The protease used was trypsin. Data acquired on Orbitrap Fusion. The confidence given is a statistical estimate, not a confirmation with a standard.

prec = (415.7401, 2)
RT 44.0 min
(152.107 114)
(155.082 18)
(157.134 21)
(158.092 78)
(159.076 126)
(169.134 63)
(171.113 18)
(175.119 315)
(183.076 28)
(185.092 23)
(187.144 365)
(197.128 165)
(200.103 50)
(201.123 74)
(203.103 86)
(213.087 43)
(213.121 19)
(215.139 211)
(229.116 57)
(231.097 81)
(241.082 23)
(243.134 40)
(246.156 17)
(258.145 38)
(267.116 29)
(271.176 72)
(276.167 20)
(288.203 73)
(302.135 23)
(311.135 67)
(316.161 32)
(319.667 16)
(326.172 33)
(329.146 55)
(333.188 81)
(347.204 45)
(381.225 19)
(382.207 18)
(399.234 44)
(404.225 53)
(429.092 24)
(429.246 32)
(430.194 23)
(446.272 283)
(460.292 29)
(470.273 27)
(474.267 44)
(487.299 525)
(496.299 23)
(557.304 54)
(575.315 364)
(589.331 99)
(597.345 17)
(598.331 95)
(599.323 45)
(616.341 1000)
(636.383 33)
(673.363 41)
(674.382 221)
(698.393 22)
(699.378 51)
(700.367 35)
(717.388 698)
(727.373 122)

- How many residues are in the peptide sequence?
  The peptide has 7 residues.

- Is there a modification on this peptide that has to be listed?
  No modification to report.

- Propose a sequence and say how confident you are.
  LTEAQIR (prob. 0.99)

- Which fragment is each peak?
  158.09 -> y1-NH3, 175.12 -> y1, 187.14 -> a2, 197.13 -> b2-H2O, 200.10 -> int(AQ), 203.10 -> int(TE-CO), 213.09 -> int(TE-H2O), 215.14 -> b2, 231.10 -> int(TE), 271.18 -> y2-NH3, 288.20 -> y2, 302.14 -> int(TEA), 311.14 -> int(EAQ-H2O), 326.17 -> b3-H2O, 329.15 -> int(EAQ), 399.23 -> y3-NH3, 430.19 -> int(TEAQ), 470.27 -> y4-NH3, 487.30 -> y4, 598.33 -> y5-H2O, 616.34 -> y5, 699.38 -> y6-H2O, 700.37 -> y6-NH3, 717.39 -> y6

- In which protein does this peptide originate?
  Cbb3-type cytochrome c oxidase subunit (ccoP-1, Q5LMP0, Ruegeria pomeroyi), residues 269 to 275.

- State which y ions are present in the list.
  y1, y2, y4, y5 and y6.

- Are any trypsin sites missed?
  No, none.

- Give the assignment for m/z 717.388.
  Ion y6 is the peak at m/z 717.388: the last 6 residues (TEAQIR), charge 1+.